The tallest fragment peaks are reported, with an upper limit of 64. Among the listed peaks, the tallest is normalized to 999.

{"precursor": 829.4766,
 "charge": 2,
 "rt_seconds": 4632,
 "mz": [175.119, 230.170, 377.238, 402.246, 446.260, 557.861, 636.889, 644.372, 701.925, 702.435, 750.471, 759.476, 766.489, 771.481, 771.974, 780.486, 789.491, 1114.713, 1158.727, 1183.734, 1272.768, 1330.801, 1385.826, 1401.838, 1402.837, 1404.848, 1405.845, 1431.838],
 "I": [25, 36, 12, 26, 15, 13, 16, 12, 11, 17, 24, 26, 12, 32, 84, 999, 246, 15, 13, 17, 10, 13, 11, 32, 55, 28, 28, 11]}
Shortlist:
1) (+229.16)-FS(+79.97)K(+229.16)ILENLR (99%)
Elemental formula: C67[13C]8H127N16[15N]2O21P
Monoisotopic mass: 1656.9370 Da
Intensity explained: 66%
Bond coverage: 5 of 8
Neutral mass: 1656.939 Da
Peaks accounted for:
- y1, 175.119
- whole tag, 230.170
- b1, 377.238
- y3, 402.246
- b2-H3PO4, 446.260
- y7^2, 557.861
- b7-H3PO4^2, 636.889
- y5, 644.372
- prec-H3PO4^2, 780.486
- y7, 1114.713
- b6-H3PO4, 1158.727
- y8-H3PO4, 1183.734
- b7-H3PO4, 1272.768

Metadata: Taxon: Mus musculus. Sample details: strain: C57BL/6J; material: quadriceps muscle; extract: TiO2 phosphopeptide enrichment (acetyl-lysine flow-through); sex: male; mixed groups: young, aged, aged + Corylin, pooled reference. Proteolysis was carried out with trypsin. Instrument = Orbitrap Fusion Lumos.